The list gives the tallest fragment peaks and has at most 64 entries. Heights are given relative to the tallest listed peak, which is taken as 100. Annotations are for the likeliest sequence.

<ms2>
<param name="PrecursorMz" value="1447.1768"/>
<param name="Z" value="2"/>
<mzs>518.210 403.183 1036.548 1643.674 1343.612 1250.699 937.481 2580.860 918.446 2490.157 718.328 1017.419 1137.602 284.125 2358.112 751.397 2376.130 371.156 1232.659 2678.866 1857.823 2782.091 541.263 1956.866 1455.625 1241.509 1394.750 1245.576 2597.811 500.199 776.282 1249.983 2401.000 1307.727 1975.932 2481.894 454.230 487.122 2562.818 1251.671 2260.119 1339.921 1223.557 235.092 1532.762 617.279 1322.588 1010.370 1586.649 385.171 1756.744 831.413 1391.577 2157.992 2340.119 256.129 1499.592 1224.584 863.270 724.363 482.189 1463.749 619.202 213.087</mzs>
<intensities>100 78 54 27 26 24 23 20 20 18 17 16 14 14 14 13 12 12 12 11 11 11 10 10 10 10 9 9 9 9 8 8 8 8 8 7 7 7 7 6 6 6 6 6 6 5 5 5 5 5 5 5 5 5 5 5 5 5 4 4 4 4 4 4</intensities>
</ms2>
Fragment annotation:
mz,ion
235.092,y2
403.183,y4
518.210,y5
617.279,y6
718.328,y7
831.413,y8
918.446,y9
1245.576,y12
1499.592,y14
1586.649,y15
1643.674,y16
1756.744,y17
1857.823,y18
1956.866,y19
213.087,b2
454.230,b4
541.263,b5
751.397,b7
937.481,b8
1036.548,b9
1137.602,b10
1250.699,b11
1394.750,b13
1975.932,b18
2376.130,b22
385.171,y4-H2O
500.199,y5-H2O
1232.659,b11-H2O
1463.749,b14-H2O
2157.992,b20-H2O
2358.112,b22-H2O
256.129,internal PAS
284.125,internal DPA
371.156,internal DPAS
Assignment: DPLQSPLWVTLGSSS[Phospho]PTESLTVDPASE
Match probability: 0.70
Also possible: DPLQSPLWVTLGSS[Phospho]SPTESLTVDPASE - 0.20
Positional isomers that this scan does not fully resolve.
Source protein: Protein-glucosylgalactosylhydroxylysine glucosidase (PGGHG, Q32M88)
Position in protein: 711-737
Species: Homo sapiens

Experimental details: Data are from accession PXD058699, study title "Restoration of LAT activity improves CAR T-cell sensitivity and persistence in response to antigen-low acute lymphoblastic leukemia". The sample comes from Homo sapiens. Proteins were digested with trypsin. Run on Q Exactive HF-X. Fragments with a clear isotope pattern were recalculated as singly charged ions.